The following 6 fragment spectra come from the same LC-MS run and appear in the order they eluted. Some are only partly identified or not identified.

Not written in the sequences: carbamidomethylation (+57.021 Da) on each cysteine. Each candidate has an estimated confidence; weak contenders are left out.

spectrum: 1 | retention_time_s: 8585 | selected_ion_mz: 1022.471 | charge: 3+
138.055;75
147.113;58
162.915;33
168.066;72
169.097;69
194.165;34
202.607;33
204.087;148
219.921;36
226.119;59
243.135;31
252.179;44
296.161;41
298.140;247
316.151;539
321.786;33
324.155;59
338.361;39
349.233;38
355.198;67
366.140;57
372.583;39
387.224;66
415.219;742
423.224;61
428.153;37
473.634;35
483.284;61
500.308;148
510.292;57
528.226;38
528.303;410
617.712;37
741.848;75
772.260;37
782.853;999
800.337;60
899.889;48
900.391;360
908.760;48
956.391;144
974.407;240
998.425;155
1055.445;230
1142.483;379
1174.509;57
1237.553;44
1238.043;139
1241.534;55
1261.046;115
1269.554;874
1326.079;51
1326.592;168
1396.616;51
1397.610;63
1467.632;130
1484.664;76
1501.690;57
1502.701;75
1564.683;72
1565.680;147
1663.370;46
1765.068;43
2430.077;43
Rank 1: DSLVLPPTQSSSDSSPPEVSGPSSSQM[Oxidation]SMK 0.70; alternatively DSLVLPPTQSSSDSSPPEVSGPSSSQMSM[Oxidation]K 0.20
Neutral mass: 3064.391 Da
Fragment ions, assuming the first: y1 at 147.113, internal PPT at 296.161, b3-18 at 298.140, b3 at 316.151, internal PPE at 324.155, a4 at 387.224, b4 at 415.219, internal PPEV at 423.224, a5 at 500.308, b5-18 at 510.292, y10(2+) at 528.226, b5 at 528.303, y15(2+) at 782.853, y9 at 998.425, y10 at 1055.445, y11 at 1142.483, y25-64(2+) at 1237.553, y12 at 1241.534, y25-17(2+) at 1261.046, y25(2+) at 1269.554, y26(2+) at 1326.079, y14 at 1467.632, b15-17 at 1484.664, b15 at 1501.690, b15 M+1 at 1502.701, y15 at 1564.683

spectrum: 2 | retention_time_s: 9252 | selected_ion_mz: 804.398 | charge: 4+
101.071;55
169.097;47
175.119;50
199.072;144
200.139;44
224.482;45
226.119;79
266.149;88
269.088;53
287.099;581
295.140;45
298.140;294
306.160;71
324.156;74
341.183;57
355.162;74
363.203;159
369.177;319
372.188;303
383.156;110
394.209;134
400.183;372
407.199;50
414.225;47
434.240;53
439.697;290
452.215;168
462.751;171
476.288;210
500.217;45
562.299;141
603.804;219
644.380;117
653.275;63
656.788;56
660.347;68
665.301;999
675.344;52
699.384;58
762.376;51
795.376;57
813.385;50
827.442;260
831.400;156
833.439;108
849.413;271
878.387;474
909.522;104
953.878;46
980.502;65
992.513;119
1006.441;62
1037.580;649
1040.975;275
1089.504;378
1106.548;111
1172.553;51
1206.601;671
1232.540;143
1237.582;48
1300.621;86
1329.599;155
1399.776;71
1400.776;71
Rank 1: AGPPAPAPPAPIPPPAPSQSSPPEQPQSMEMR 0.90
Modifications: none | Elemental formula: C141H220N38O44S2 | Bond coverage: 14 of 31 | Protein's organism: Homo sapiens | Neutral mass: 3213.563 Da | Residues whose order the peaks leave open: A1-P3, P4-A5, P6-A7, P8-A10, P11-I12, P14-A16, P17-S21, P23-E24, P26-Q27, S28-E30
Fragment ions: a2 at 101.071, internal PA at 169.097, y1 at 175.119, b3 at 226.119, internal PPA at 266.149, y2 at 306.160, internal PPE at 324.156, internal PEQ at 355.162, internal PPAP at 363.203, internal SSPP at 369.177, b5 at 394.209, internal PSQS at 400.183, internal PPAPA at 434.240, y7(2+) at 439.697, internal PPEQ at 452.215, internal PPAPI at 476.288, b7 at 562.299, y5 at 653.275, y11-17(2+) at 656.788, y11(2+) at 665.301, b10 at 827.442, y7 at 878.387, y8 at 1006.441, b12 at 1037.580, y19(2+) at 1040.975, y20(2+) at 1089.504, y10 at 1232.540, y11 at 1329.599, b16 at 1399.776, b16 M+1 at 1400.776

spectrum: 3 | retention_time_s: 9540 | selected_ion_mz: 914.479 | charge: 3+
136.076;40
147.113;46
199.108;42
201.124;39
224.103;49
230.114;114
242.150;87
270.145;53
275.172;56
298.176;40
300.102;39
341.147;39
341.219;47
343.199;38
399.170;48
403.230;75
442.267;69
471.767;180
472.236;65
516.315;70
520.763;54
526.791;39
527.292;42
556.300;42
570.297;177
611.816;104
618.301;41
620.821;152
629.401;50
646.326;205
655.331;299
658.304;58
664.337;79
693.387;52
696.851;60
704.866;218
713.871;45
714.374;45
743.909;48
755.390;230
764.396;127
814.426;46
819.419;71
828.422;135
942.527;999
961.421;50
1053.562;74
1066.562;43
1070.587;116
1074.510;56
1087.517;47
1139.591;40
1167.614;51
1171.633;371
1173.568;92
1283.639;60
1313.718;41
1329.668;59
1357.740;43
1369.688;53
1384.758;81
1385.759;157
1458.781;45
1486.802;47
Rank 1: [Carbamyl]-TPPTANHPVEPVTSVTQPSELLQQK 0.90
Modifications: carbamylation on the N-terminus | Elemental formula: C119H193N33O41 | Bond coverage: 11 of 24 | Protein's organism: Homo sapiens | Neutral mass: 2740.415 Da | Residues whose order the peaks leave open: T1-E10, P11-V12, S14-V15, P18-E20
Fragment ions: y1 at 147.113, b2-18 at 224.103, internal PTA at 270.145, y2 at 275.172, internal PVT at 298.176, y3 at 403.230, y8(2+) at 471.767, y4 at 516.315, y9-18(2+) at 526.791, y9-18(2+) M+1 at 527.292, internal PPTANH at 618.301, y5 at 629.401, y8 at 942.527, y9-17 at 1053.562, y9 at 1070.587, b10 at 1087.517, y10 at 1171.633, b12 at 1283.639, y12 at 1357.740, y13 at 1458.781

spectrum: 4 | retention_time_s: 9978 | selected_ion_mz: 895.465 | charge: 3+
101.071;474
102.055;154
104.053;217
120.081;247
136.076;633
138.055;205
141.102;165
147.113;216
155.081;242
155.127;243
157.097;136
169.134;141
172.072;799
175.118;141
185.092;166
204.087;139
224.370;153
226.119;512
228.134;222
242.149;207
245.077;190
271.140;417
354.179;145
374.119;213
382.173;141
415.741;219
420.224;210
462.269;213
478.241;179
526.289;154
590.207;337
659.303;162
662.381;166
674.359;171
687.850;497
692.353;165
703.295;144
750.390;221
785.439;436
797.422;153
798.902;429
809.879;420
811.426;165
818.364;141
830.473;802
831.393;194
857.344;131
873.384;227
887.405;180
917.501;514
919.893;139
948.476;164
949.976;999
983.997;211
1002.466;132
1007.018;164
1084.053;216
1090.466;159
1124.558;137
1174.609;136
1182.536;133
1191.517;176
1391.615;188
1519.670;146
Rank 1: VTTEIQLPSQSPVEEQSPASLSSLR with an M+1 precursor 0.90
Modifications: none | Elemental formula: C114H191N31O43 | Bond coverage: 8 of 24 | Protein's organism: Homo sapiens | Neutral mass: 2683.373 Da (M+1 peak) | Residues whose order the peaks leave open: V1-L7, P8-S11, P12-E14, E15-Q16, P18-A19, S20-L21, S22-L24
Fragment ions: immonium Q at 101.071, immonium E at 102.055, y1 at 175.118, y8(2+) at 415.741, y4 at 462.269, b5-18 at 526.289, y6 at 662.381, y14(2+) at 750.390, b7 at 785.439, y8 at 830.473, y9 at 917.501, y18(2+) at 949.976, y11 at 1174.609

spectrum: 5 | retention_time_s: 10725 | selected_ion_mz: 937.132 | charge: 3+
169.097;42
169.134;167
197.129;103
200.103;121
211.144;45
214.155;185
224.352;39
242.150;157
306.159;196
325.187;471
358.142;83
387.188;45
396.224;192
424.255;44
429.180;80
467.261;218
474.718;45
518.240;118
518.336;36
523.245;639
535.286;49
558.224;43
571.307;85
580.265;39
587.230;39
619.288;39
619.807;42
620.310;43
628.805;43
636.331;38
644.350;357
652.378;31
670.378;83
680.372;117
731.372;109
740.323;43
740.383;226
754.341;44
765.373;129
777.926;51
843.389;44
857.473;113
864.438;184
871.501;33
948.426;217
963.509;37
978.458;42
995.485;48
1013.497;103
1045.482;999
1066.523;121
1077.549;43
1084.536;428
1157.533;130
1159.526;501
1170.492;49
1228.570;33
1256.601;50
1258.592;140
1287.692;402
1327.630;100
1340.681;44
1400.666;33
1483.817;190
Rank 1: QLPMEAETLAPVQAAVNPPTMTPDMR with an M+1 precursor 0.90
Modifications: none | Elemental formula: C120H198N32O39S3 | Bond coverage: 11 of 25 | Protein's organism: Homo sapiens | Neutral mass: 2808.374 Da (M+1 peak) | Residues whose order the peaks leave open: Q1-L2, P3-L9, P11-Q13, P19-M21, P23-D24, M25-R26
Fragment ions: internal AP at 169.097, internal PV-28 at 169.134, internal PV at 197.129, internal QA at 200.103, internal LP at 211.144, a2 at 214.155, b2 at 242.150, y2 at 306.159, internal PVQ at 325.187, internal PME at 358.142, internal APVQ at 396.224, internal PMEA at 429.180, internal PVQAA at 467.261, y8(2+) at 474.718, y4 at 518.240, y9(2+) at 523.245, internal PMEAE at 558.224, y10(2+) at 580.265, y5 at 619.288, y8 at 948.426, b9-18 at 995.485, b9 at 1013.497, y9 at 1045.482, b10-18 at 1066.523, b10 at 1084.536, y10 at 1159.526, y11 at 1258.592, y13 at 1400.666

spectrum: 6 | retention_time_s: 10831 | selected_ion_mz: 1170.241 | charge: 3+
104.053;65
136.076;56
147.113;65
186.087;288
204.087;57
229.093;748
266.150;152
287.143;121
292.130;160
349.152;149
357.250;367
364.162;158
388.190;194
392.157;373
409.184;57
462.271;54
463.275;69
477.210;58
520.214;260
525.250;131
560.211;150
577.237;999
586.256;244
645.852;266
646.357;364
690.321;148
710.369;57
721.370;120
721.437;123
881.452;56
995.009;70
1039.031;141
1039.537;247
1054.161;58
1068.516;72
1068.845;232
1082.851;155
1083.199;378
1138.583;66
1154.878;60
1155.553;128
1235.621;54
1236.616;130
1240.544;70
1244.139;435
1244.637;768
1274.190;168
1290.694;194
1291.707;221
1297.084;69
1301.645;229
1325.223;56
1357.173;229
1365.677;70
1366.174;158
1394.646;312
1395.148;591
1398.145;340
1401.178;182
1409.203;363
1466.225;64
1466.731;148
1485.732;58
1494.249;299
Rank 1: SQYQALSQDPNSLSNLDQDLPNNMIYQVAIK with an M+1 precursor 0.75; alternatively SQ[Deamidated]YQALSQDPNSLSNLDQDLPNNMIYQVAIK 0.05; alternatively other 0.20
Neutral mass: 3507.701 Da (M+1 peak)
Fragment ions, assuming the first: immonium M at 104.053, immonium Y at 136.076, y1 at 147.113, y11(2+) at 645.852, y11(2+) M+1 at 646.357, y6 at 721.437, y15(2+) at 881.452, y17(2+) at 995.009, y20(2+) at 1138.583, y22-17(2+) at 1235.621, y22(2+) at 1244.139, y22(2+) M+1 at 1244.637, y11 at 1290.694, y11 M+1 at 1291.707, y23(2+) at 1301.645, y24-17(2+) at 1357.173, y24(2+) at 1365.677, y24(2+) M+1 at 1366.174, y25(2+) at 1409.203

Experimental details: The sample originates from Homo sapiens. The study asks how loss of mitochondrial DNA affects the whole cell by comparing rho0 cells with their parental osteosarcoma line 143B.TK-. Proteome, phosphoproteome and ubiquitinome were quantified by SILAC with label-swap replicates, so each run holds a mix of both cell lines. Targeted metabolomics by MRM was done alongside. Conditions of this sample: material: cells; strain: 143B.TK- and its rho0 derivative (mixed); method: SILAC labelling, Q Exactive; silac mix: rho0 cells versus parental 143B.TK- cells. Proteins were digested with trypsin. MS2 fragmentation method: HCD.